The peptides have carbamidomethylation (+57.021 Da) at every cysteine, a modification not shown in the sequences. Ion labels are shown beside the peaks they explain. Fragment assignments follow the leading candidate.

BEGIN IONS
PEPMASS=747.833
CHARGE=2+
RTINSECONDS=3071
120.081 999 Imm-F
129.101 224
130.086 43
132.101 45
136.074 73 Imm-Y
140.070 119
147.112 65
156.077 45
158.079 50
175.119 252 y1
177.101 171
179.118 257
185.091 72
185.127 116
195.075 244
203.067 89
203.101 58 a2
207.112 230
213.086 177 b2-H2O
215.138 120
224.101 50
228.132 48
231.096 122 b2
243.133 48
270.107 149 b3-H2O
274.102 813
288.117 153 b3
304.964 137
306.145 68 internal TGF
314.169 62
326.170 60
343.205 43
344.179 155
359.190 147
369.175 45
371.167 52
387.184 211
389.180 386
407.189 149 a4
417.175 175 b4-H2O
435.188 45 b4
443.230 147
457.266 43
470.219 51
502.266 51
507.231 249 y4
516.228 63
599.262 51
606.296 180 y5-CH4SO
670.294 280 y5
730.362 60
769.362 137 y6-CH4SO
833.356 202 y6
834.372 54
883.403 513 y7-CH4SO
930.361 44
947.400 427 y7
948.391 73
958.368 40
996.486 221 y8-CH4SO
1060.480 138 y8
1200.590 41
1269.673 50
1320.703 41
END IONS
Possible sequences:
1. ETGFINYYGM[Oxidation]QR: high, 99%
Elemental formula: C66H95N17O21S
Theoretical neutral mass: 1493.6609 Da
Intensity explained: 49%
Bonds covered: 8 of 11
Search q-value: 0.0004
Protein match: Pseudouridylate synthase 7 homolog (Pus7, Q91VU7)
Location: 367-378
Precursor neutral mass: 1493.651 Da
Order not fixed by the main ion series: E1-T2, G9-Q11

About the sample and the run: organism=Mus musculus. Sample conditions: material: male germ cells; fraction: fraction 3. Proteolysis was carried out with trypsin. Instrument used: Q Exactive HF. Fragmentation used: HCD.